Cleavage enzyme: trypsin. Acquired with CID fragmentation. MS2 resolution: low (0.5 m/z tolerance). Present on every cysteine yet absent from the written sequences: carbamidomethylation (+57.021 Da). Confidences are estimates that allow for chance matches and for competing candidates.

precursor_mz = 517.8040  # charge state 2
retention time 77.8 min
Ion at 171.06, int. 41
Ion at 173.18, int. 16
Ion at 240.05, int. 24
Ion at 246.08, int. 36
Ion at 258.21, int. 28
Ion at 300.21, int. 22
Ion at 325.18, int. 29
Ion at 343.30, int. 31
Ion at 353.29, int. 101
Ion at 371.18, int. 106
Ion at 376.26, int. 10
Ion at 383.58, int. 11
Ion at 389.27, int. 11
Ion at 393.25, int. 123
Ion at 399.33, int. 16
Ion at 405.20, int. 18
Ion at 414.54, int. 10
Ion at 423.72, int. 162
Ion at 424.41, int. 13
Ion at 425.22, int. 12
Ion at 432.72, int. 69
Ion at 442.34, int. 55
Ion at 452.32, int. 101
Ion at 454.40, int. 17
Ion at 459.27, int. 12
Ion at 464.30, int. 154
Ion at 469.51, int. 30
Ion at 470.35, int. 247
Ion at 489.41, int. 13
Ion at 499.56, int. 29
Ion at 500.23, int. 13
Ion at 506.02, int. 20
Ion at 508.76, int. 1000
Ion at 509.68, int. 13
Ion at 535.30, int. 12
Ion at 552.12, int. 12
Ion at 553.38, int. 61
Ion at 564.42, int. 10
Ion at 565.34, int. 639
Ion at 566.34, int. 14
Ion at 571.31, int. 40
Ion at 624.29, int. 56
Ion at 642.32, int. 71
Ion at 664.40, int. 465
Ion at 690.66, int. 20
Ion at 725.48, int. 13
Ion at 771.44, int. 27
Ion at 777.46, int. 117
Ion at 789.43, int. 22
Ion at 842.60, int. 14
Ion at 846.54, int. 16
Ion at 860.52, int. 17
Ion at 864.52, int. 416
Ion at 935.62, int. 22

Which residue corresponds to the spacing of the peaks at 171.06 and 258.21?
The match is serine (S): gap 87.15, residue mass 87.03.

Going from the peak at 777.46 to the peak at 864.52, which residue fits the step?
The residue matching the gap of 87.06 is serine (S), residue mass 87.03.

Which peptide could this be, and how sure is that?
VASLVTAFAR (99%)

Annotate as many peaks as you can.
{"171.06": "b2", "240.05": "b3-H2O", "246.08": "y2", "258.21": "b3", "343.30": "a4", "353.29": "b4-H2O", "371.18": "b4", "393.25": "y3", "423.72": "y8-H2O++", "432.72": "y8++", "442.34": "a5", "452.32": "b5-H2O", "464.30": "y4", "470.35": "b5", "508.76": "precursor-H2O++", "553.38": "b6-H2O", "565.34": "y5", "566.34": "y5 M+1", "571.31": "b6", "624.29": "b7-H2O", "642.32": "b7", "664.40": "y6", "771.44": "b8-H2O", "777.46": "y7", "789.43": "b8", "860.52": "b9", "864.52": "y8", "935.62": "y9"}